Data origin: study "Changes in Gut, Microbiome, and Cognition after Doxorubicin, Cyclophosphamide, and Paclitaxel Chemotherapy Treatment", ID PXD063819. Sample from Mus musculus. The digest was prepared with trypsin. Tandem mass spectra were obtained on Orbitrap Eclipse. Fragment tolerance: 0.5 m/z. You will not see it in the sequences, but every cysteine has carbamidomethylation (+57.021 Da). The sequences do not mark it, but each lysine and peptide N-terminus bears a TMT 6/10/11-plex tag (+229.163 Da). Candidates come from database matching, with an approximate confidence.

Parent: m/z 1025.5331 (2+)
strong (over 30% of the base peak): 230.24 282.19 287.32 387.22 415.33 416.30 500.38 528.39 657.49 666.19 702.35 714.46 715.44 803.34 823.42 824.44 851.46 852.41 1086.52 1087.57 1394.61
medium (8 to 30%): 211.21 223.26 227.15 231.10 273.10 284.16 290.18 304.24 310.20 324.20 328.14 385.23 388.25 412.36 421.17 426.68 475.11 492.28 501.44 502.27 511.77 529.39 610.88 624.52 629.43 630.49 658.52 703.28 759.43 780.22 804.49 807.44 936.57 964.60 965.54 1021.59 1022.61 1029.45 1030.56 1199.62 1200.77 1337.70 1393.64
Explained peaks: 290.18 y2, 421.17 y3, 492.28 y4, 702.35 y6, 803.34 y7, 1029.45 y9, 1086.52 y10, 1199.62 y11, 1393.64 y13, 287.32 b1, 415.33 b2, 528.39 b3, 657.49 b4, 714.46 b5, 851.46 b6, 964.60 b7, 1021.59 b8, 624.52 b10++, 780.22 b13++, 273.10 y2-NH3, 387.22 a2, 500.38 a3, 629.43 a4, 936.57 a7, 416.30 b2 isotope, 529.39 b3 isotope, 658.52 b4 isotope, 703.28 y6 isotope, 715.44 b5 isotope, 852.41 b6 isotope
Best match: GQLEGHLGPETPLAMDR (prob. 99%)
PTMs: only the fixed ones
Formula: C85[13C]4H145N24[15N]O28S
Calculated monoisotopic mass: 2049.0516 Da
Precursor error: +0.0 ppm
Explained intensity: 56%
Cleavages seen: 13 of 16
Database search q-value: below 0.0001
Precursor neutral mass: 2049.052 Da